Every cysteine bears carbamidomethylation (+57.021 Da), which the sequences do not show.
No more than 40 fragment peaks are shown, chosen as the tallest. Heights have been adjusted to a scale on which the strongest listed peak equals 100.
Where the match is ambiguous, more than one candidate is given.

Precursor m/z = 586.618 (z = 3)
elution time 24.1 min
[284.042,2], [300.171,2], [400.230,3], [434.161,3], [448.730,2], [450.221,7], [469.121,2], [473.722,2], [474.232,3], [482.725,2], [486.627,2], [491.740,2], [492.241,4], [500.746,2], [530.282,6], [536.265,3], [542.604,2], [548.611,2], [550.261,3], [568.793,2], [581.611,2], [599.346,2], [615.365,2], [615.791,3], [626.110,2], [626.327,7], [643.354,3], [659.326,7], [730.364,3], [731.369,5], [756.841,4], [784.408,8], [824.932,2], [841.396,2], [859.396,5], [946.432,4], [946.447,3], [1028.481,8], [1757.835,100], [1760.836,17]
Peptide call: DRKPEWSEAEFHAR
P(correct): 0.99
PTMs: none | Calculated mass: 1756.8281 Da | Cleavages seen: 8 of 13 | Organism: Caulobacter vibrioides | Precursor neutral mass: 1756.832 Da
Fragment assignments:
400.230: b3
450.221: b7^2+
473.722: y8^2+
530.282: y4
550.261: b9^2+
626.327: b5
659.326: y5
730.364: y6
756.841: b12^2+
841.396: y7-H2O
859.396: y7
946.432: y8
1028.481: b8
1757.835: p

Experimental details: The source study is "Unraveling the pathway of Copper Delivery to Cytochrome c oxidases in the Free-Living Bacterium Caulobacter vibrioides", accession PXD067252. Derived from Caulobacter vibrioides NA1000. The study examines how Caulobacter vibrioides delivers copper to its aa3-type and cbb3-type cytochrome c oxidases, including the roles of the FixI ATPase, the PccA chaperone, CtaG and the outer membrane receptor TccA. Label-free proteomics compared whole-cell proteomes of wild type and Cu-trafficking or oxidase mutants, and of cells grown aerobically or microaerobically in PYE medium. The sample: strain: NA1000; material: whole cells. Protease: trypsin. Mass spectrometer: timsTOF Pro.